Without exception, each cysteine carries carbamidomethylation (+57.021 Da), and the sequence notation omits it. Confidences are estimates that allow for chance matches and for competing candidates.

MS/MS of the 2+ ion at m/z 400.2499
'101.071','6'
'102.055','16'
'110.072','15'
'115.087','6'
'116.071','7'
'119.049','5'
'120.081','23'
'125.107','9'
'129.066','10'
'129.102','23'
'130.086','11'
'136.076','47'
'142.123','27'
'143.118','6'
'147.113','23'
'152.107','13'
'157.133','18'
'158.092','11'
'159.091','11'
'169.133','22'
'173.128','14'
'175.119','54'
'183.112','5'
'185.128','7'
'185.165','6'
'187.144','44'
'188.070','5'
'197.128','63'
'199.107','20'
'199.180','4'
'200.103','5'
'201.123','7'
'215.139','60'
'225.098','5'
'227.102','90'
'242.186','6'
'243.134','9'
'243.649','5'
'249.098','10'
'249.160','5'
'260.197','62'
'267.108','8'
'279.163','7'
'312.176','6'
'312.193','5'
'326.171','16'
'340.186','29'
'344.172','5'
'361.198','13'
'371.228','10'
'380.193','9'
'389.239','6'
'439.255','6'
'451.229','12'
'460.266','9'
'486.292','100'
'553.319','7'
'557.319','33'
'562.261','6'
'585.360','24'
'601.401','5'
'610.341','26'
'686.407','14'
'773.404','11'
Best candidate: LTVPEIK, firm, 99%
PTMs: none
Monoisotopic mass: 798.4851 Da
Precursor mass error: +0.2 ppm
Matched intensity: 45%
Bonds covered: 6 of 6
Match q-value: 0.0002
Neutral mass: 798.485 Da
Order not fixed by the main ion series: none
Peaks accounted for:
* 486.292 = y4+
* 197.128 = b2-H2O+
* 260.197 = y2+
* 215.139 = b2+
* 187.144 = a2+
* 340.186 = PEI internal
* 585.360 = y5+
* 129.102 = y1-H2O+
* 147.113 = y1+
* 102.055 = immonium E
* 326.171 = VPE internal
* 686.407 = y6+
* 130.086 = y1-NH3+
* 371.228 = y3-H2O+
* 439.255 = VPEI internal
* 242.186 = y2-H2O+
* 389.239 = y3+
* 243.649 = y4++

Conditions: Organism: Synechococcus elongatus PCC 7942 = FACHB-805. The sample: strain: PCC 7942; material: isolated thylakoid membranes; genotype: wild type; medium: BG11; treatment: growth light (40 µmol photons m-2 s-1); time: 14 days. The proteins were cleaved with trypsin. Acquisition instrument: Q Exactive.